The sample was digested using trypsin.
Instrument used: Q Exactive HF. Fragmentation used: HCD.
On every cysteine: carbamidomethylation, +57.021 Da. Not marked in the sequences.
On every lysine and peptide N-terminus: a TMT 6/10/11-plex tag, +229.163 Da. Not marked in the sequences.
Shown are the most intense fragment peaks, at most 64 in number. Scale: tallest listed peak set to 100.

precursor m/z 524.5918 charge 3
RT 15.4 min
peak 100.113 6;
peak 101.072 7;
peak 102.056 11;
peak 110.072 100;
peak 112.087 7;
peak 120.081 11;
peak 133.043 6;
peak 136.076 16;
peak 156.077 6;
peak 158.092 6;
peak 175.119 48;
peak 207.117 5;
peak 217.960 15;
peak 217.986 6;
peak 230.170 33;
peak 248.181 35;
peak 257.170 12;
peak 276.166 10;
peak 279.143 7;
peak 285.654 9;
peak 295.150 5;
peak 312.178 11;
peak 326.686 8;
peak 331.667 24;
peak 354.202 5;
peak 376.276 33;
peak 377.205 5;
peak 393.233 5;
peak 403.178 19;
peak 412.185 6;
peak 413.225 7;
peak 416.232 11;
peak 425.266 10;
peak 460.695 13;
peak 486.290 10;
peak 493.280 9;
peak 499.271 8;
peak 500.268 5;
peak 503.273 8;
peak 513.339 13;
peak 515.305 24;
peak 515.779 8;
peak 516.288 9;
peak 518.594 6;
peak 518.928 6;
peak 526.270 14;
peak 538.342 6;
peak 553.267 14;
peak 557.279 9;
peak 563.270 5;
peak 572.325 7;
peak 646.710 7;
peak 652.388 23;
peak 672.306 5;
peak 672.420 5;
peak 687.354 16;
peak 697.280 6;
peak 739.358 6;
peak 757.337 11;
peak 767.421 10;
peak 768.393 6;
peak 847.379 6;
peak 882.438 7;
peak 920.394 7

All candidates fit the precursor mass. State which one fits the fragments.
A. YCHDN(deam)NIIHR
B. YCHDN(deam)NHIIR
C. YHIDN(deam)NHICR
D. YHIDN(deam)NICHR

A
b and y ions that find a matching peak: 12 for A, 10 for B, 2 for C and 3 for D.

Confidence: 99%
Marked peaks:
110.072,immonium H
112.087,immonium R-NH3
133.043,immonium C(cam)
136.076,immonium Y
158.092,y_1-NH3+
175.119,y_1+
230.170,whole tag
295.150,y_2-NH3+
312.178,y_2+
393.233,b_1+
403.178,b_4++
425.266,y_3+
460.695,b_5++
518.594,precursor-H2O+++
518.928,precursor-H2O+++ 13C
538.342,y_4+
553.267,b_2+
652.388,y_5+
672.306,b_3-H2O+
767.421,y_6+
882.438,y_7+
920.394,b_5+